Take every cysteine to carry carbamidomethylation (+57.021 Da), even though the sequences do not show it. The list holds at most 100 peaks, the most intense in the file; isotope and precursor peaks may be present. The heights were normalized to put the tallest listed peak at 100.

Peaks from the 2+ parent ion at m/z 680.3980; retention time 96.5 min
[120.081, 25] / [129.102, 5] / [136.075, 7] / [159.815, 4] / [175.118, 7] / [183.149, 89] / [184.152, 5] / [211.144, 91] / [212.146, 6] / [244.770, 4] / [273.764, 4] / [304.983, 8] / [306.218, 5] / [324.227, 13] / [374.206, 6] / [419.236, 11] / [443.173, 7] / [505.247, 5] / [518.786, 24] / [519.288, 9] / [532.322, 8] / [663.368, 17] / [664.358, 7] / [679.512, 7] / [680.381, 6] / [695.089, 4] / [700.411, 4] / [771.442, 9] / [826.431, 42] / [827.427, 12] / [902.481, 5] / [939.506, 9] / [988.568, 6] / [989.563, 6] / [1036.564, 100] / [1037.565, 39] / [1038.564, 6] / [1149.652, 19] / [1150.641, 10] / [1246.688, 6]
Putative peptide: LPLPIYMIFPR
Est. probability: 0.99
Chemical formula: C68H106N14O13S; Calculated monoisotopic mass: 1358.7785 Da; Mass error: +2.2 ppm; Explained intensity: 83%; Bond coverage: 9 of 10; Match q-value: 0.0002; Measured neutral mass: 1358.781 Da; Stretches of unproven order: F9-P10
Interpreted peaks: 175.118 [y1], 419.236 [y3], 532.322 [y4], 663.368 [y5], 826.431 [y6], 939.506 [y7], 1036.564 [y8], 518.786 [y8^2], 1149.652 [y9], 1246.688 [y10], 211.144 [b2], 324.227 [b3], 306.218 [b3-H2O], 183.149 [a2], 374.206 [PIY internal], 505.247 [PIYM internal], 120.081 [imm. F], 136.075 [imm. Y], 184.152 [a2 iso1], 212.146 [b2 iso1], 519.288 [y8^2 iso1], 1037.565 [y8 iso1], 1038.564 [y8 iso2]

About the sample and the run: Protease used: trypsin. The instrument in this experiment was Q Exactive HF-X; ions were fragmented by HCD.